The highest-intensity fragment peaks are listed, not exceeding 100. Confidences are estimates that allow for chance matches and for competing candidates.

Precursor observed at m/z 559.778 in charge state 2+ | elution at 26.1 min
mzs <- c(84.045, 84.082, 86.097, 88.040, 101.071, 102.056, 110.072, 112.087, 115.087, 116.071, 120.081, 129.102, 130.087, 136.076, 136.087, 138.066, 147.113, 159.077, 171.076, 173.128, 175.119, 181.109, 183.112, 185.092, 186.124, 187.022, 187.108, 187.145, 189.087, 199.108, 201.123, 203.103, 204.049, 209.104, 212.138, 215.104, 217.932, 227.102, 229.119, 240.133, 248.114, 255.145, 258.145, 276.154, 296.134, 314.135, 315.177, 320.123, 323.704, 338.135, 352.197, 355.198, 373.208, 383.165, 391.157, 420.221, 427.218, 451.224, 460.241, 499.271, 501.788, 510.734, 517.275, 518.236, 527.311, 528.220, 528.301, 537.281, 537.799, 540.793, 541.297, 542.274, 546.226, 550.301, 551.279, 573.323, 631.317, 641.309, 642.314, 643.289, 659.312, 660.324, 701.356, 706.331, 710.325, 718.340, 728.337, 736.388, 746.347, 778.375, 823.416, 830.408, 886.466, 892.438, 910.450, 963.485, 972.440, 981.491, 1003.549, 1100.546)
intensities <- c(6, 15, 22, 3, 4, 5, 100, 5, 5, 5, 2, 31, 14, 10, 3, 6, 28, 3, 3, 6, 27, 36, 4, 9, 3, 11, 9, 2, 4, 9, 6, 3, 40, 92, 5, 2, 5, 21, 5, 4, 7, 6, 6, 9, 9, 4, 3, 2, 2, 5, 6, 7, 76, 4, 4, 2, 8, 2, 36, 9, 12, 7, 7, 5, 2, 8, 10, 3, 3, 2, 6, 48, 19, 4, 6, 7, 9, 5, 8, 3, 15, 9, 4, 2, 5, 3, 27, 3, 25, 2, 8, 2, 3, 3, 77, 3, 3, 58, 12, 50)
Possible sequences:
* HASSYISPEK - 99%
Chemical formula: C49H75N13O17 | Theoretical neutral mass: 1117.5404 Da | Intensity explained: 68% | Source protein: Melanoma antigen preferentially expressed in tumors (PRAME, P78395) | Position in protein: 271-280 | Species: Homo sapiens | Observed mass: 1117.541 Da | Stretches of unproven order: none
Explained peaks:
84.05: immonium E-H2O
84.08: immonium K-NH3
86.10: immonium L/I
102.06: immonium E
110.07: immonium H
129.10: y1-H2O
130.09: y1-NH3
136.08: immonium Y
147.11: y1
159.08: int(AS)
173.13: int(IS-CO)
181.11: a2
183.11: int(IS-H2O)
185.09: int(SP)
199.11: int(PE-CO)
201.12: int(IS)
209.10: b2
227.10: int(PE)
258.15: y2-H2O
276.15: y2
296.13: b3
314.14: int(SPE)
320.12: int(SSY-H2O)
338.14: int(SSY)
355.20: y3-H2O
373.21: y3
383.17: b4
427.22: int(ISPE)
460.24: y4
518.24: a5
528.22: b5-H2O
546.23: b5
573.32: y5
631.32: a6
641.31: b6-H2O
659.31: b6
728.34: b7-H2O
736.39: y6
746.35: b7
823.42: y7
892.44: y8-H2O
910.45: y8
963.49: y9-H2O
972.44: b9
981.49: y9

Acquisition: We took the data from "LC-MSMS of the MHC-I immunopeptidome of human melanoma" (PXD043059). The analysed material came from Homo sapiens. Conditions of this sample: extract: MHC class I immunoprecipitated peptides. No protease was used to prepare these peptides. MS used: orbitrap.